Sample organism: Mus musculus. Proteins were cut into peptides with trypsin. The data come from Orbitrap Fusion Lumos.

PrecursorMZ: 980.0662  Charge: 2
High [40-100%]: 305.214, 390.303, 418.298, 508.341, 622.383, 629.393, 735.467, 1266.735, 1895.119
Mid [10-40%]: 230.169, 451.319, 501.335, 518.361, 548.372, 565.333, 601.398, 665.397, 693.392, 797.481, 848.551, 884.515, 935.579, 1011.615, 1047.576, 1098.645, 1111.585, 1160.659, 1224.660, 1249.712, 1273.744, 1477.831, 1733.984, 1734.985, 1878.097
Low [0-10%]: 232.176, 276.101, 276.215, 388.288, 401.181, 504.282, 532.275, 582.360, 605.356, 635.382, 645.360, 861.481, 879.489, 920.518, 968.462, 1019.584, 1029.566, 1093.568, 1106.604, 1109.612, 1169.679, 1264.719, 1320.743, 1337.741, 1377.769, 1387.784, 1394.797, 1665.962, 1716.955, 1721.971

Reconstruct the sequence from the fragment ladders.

For precursor m/z 980.0662 and charge 2+: neutral mass 1958.118 Da.

Beginning at water plus a proton (19.018), read the y ions from the C-terminus:
y1 451.319: +432.301 = K(+304.21)
y2 508.341: +57.022 = G
y3 622.383: +114.042 = N
y4 735.467: +113.084 = L/I
y5 848.551: +113.084 = L/I
y6 1011.615: +163.064 = Y
y7 1098.645: +87.030 = S
y8 1169.679: +71.034 = A
y9 1266.735: +97.056 = P
y10 1394.797: +128.062 = Q
Going from the last y ion to the whole peptide (MH+): 564.33 = a gap that could be L/I + M(+15.99), or P + Y, after taking off the terminal +304.21

Reading the b ions from the N-terminus, with a proton (1.007) as the start:
b1 418.298: +417.291 = L/I with the terminal +304.21
b2 565.333: +147.035 = M(+15.99)
b3 693.392: +128.059 = Q
b5 861.481: +168.089 = a gap that could be A + P
b7 1111.585: +250.104 = a gap that could be S + Y
b8 1224.660: +113.075 = L/I
b9 1337.741: +113.081 = L/I
Beyond the last b ion, up to the whole peptide (MH+, less water): 603.37 = a stretch that the mass alone does not identify

Peptide match (+304.21)-IM(+15.99)QPASYLLNGK(+304.21); calc. mass 1958.116 Da. The mass differences alone cannot distinguish L from I.

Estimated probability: 99%
Assigned peaks: y1+ +K(+304.21) = 451.319; y2+ +G = 508.341; y3+ +N = 622.383; y4+ +L = 735.467; y5+ +L = 848.551; y6+ +Y = 1011.615; y7+ +S = 1098.645; y8+ +A = 1169.679; y9+ +P = 1266.735; y10+ +Q = 1394.797; b1+ +(+304.21)-I = 418.298; b2+ +M(+15.99) = 565.333; b3+ +Q = 693.392; b5+ +PA = 861.481; b7+ +SY = 1111.585; b8+ +L = 1224.660; b9+ +L = 1337.741; y3-NH3+ = 605.356; y9-NH3+ = 1249.712; y10-NH3+ = 1377.769; y11-CH4SO+ = 1477.831; b2-CH4SO+ = 501.335; b3-CH4SO+ = 629.393; b5-CH4SO+ = 797.481; b6-CH4SO+ = 884.515; b7-CH4SO+ = 1047.576; b7-H2O+ = 1093.568; b8-CH4SO+ = 1160.659; b9-CH4SO+ = 1273.744; b10-CH4SO+ = 1387.784; a1+ = 390.303; a3+ = 665.397; internal M(+15.99)Q = 276.101; internal YLLN = 504.282; internal PASYL = 532.275; internal PASYLL = 645.360; tag ion = 305.214